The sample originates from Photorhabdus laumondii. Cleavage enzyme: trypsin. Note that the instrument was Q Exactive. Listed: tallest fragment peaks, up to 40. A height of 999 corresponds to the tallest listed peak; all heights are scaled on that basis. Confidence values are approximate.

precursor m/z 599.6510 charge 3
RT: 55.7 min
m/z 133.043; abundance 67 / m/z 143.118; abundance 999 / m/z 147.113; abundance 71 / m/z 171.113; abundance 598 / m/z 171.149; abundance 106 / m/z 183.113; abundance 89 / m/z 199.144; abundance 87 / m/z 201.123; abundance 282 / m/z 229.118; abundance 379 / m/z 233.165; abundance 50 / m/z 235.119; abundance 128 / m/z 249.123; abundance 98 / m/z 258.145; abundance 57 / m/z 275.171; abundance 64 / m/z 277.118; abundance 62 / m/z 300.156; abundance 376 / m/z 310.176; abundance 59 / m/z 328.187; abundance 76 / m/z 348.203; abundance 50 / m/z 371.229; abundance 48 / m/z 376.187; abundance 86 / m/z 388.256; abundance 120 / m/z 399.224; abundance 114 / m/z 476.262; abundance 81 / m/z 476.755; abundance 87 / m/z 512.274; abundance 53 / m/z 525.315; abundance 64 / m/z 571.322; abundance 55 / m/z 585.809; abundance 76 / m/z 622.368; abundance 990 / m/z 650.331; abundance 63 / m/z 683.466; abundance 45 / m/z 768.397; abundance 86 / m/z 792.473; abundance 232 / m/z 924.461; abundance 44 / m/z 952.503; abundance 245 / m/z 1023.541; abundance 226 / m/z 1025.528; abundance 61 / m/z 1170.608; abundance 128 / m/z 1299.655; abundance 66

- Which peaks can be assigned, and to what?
  147.113 = y1 +K; 275.171 = y2 +Q; 388.256 = y3 +L; 525.315 = y4 +H; 622.368 = y5 +P; 792.473 = y7 +GI; 952.503 = y8 +C[Carbamidomethyl]; 476.755 = y8^2; 1023.541 = y9 +A; 512.274 = y9^2; 1170.608 = y10 +F; 585.809 = y10^2; 1299.655 = y11 +E; 650.331 = y11^2; 171.113 = b2 +GL; 300.156 = b3 +E; 399.224 = b4 +V; 258.145 = y2-17; 371.229 = y3-17; 143.118 = a2; 171.149 = internal VV-28; 199.144 = internal VV; 201.123 = internal EV-28; 229.118 = internal EV; 235.119 = internal PH; 249.123 = internal EF-28; 277.118 = internal EF; 310.176 = internal EVV-18; 328.187 = internal EVV; 348.203 = internal IPH; 376.187 = internal VEF; 476.262 = internal PHLQ; 133.043 = Imm-C(cam)

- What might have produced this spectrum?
  GLEVVEFAC[Carbamidomethyl]GIPHLQK (almost certain)

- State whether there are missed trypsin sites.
  There are none.

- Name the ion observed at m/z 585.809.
  You are looking at y10^2 at m/z 585.809, which corresponds to the last 10 residues (FACGIPHLQK), charge 2+.

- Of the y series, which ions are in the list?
  y1, y2, y3, y4, y5, y7, y8, y9, y10 and y11.